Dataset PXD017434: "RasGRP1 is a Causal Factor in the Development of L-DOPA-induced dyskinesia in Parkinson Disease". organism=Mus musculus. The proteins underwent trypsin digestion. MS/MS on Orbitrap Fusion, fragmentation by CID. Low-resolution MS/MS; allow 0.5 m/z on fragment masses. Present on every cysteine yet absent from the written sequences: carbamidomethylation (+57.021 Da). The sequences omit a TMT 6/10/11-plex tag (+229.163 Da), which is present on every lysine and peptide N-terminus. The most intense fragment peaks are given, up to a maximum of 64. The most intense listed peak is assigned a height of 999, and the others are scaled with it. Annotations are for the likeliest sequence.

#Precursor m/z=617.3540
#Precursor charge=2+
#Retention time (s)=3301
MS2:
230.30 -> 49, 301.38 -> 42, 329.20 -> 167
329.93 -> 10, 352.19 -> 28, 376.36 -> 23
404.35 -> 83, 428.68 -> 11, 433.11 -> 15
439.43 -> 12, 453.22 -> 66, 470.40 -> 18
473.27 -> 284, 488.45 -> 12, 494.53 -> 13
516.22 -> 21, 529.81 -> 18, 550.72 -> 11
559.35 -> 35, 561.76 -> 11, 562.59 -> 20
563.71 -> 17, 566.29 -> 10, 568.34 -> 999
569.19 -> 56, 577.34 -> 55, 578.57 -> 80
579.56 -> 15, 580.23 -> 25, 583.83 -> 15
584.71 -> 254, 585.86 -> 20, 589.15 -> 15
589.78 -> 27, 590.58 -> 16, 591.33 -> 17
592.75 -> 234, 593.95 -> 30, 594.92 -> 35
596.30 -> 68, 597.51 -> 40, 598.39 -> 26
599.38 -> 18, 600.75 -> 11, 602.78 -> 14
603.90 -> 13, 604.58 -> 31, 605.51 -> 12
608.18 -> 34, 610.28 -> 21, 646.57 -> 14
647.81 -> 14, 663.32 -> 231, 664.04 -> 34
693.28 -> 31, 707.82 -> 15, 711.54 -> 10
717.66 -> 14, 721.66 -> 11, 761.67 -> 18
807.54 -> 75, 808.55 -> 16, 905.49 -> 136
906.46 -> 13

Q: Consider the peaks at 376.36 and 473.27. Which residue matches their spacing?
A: The interval measures 96.91 and matches proline (P), residue mass 97.05.

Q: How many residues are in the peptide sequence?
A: It contains 7 residues.

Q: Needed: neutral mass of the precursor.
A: The expression (m/z − 1.00728) × 2 evaluates to 1232.693 Da.

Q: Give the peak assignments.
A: 301.38: a1 | 329.20: b1 | 376.36: y1 | 404.35: y6-H3PO4^2 | 453.22: y6^2 | 473.27: y2 | 568.34: precursor-H3PO4^2 | 663.32: b5-H3PO4 | 693.28: y4-H2O | 807.54: y6-H3PO4 | 808.55: y6-H3PO4 isotope | 905.49: y6 | 906.46: y6 isotope

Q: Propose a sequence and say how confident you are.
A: VPPAS[Phospho]PK
How sure: very strong, 98%

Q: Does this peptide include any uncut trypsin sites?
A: Zero.

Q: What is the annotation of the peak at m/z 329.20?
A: mz=329.20; ion=b1; description=the first residue (V), charge 1+